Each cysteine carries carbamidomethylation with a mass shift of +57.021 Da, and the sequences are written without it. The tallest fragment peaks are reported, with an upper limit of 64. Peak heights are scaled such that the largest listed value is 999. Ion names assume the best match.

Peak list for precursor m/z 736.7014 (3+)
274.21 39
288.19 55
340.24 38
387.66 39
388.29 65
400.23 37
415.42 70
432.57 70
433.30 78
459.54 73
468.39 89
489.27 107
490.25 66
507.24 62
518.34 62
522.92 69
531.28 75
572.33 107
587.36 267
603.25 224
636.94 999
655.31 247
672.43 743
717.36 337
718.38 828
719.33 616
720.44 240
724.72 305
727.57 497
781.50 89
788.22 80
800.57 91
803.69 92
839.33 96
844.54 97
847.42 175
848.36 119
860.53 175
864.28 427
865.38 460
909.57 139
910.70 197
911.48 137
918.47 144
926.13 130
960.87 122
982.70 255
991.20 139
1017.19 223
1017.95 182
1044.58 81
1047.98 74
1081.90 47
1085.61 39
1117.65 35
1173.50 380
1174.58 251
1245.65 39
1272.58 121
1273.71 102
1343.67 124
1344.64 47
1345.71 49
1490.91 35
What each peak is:
- y2 +VR, 274.21
- y3 +N, 388.29
- y4 +T, 489.27
- y5 +N, 603.25
- y6 +N[Deamidated], 718.38
- y7 +F, 865.38
- y7²⁺, 433.30
- y9²⁺ +VA, 518.34
- y17²⁺, 991.20
- y18²⁺ +L, 1047.98
- b3 +LLL, 340.24
- b9, 1044.58
- b9²⁺, 522.92
- b10 +E, 1173.50
- b10²⁺, 587.36
- b11 +V, 1272.58
- b11²⁺, 636.94
- b12 +A, 1343.67
- b12²⁺, 672.43
- b13 +F, 1490.91
- b14²⁺ +N[Deamidated], 803.69
- b15²⁺ +N, 860.53
- b16²⁺ +T, 910.70
- y7-H2O, 847.42
- y8-H2O, 918.47
- y7-H2O+i, 848.36
- b10+i, 1174.58
- b11+i, 1273.71
- b12+i, 1344.64
Peptide matches:
#1 LLLEAM[Oxidation]DELEVAFN[Deamidated]NTNVR 0.95
Modified residues: oxidation on M6 and deamidation on N14
Elemental formula: C95H154N24O34S
Theoretical neutral mass: 2207.0780 Da
Error: +2.0 ppm
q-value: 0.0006
Protein match: Acetyl-CoA carboxylase 1 (ACACA, Q13085)

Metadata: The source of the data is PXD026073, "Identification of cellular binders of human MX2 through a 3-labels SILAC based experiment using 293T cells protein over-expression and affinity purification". The origin of the sample is Homo sapiens. Sample details: strain: 293T; material: cell lysate; extract: streptavidin affinity purification. Proteolysis: trypsin. Instrument: LTQ Orbitrap Velos. Low-resolution MS/MS; allow 0.5 m/z on fragment masses.